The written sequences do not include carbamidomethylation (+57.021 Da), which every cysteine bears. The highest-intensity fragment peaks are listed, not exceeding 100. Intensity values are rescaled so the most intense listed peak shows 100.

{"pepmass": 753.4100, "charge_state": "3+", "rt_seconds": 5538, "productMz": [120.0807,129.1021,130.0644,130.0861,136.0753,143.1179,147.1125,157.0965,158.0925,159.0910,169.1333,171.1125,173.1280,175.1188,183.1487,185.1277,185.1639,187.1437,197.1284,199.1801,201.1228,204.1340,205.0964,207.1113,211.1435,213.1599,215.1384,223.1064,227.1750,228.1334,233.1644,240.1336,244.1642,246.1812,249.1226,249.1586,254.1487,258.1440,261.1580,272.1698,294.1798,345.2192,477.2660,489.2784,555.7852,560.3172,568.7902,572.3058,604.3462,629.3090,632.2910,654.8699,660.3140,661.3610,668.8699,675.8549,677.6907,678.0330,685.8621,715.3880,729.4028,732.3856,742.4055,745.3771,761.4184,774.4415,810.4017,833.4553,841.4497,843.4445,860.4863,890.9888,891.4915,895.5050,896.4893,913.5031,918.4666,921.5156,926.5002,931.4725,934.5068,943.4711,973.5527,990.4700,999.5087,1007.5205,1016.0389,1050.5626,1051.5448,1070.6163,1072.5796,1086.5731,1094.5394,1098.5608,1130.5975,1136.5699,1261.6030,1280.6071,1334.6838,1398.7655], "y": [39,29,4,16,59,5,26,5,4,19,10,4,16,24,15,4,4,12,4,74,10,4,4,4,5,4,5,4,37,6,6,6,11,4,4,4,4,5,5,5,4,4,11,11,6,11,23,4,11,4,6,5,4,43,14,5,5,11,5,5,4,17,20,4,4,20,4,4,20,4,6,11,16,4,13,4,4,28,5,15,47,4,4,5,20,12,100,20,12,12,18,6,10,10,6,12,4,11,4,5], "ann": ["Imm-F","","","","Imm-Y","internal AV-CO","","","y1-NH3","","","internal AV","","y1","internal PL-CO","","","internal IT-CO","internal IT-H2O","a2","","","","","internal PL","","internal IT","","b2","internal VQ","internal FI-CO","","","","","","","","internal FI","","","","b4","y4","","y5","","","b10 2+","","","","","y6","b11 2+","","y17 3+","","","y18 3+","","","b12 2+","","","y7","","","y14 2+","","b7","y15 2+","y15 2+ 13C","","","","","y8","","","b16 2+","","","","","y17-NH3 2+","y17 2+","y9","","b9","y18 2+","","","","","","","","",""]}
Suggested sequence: LLYSVQRPLHEFITAVQSR picked at isotope +1 [90%]
Protein: Condensin-2 complex subunit G2 (NCAPG2, Q86XI2); Observed mass: 2257.208 Da (M+1 peak); Order taken from the database: Y3-S4, Q6-R7, P8-L9, Q17-S18

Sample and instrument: Sample origin: Homo sapiens. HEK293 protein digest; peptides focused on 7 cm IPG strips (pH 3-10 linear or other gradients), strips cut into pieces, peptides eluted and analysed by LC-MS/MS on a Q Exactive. Conditions of this sample: run type: fraction series; strain: HEK293; material: cells; dose: 1 mg peptide; fraction: 06. Protease for the digest: trypsin. Precursor fragmentation: HCD.